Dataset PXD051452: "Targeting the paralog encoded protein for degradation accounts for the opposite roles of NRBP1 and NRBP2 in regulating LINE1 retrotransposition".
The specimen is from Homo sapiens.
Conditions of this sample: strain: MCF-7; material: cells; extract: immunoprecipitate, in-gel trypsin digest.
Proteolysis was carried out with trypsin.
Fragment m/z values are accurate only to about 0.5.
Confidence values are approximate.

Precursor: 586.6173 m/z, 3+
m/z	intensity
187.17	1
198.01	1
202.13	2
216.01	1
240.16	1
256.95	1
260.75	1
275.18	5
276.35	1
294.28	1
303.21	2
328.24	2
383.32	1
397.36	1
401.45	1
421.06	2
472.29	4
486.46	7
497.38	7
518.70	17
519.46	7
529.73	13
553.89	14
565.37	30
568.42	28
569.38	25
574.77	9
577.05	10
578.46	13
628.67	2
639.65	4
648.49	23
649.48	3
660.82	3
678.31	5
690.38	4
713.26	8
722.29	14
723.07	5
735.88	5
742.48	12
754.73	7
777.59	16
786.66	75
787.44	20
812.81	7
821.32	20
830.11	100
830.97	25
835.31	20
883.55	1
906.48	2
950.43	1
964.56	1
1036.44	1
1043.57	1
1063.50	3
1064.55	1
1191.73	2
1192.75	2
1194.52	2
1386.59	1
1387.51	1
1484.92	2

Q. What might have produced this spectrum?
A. VSEM[+15.9949]DSERLQYEKK
How sure: 0.99

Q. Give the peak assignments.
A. 275.18 = y(2), 964.56 = y(7), 648.49 = y(10)(2+), 722.29 = y(11)(2+), 786.66 = y(12)(2+), 830.11 = y(13)(2+), 553.89 = y(13)(3+), 578.46 = b(5), 950.43 = b(8), 1063.50 = b(9), 1191.73 = b(10), 742.48 = b(12)(2+), 777.59 = y(12)-H2O(2+), 518.70 = y(12)-H2O(3+), 821.32 = y(13)-H2O(2+) or y(13)-NH3(2+), 1064.55 = b(9) M+1, 1192.75 = b(10) M+1

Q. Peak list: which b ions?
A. b5, b8, b9, b10 and b12.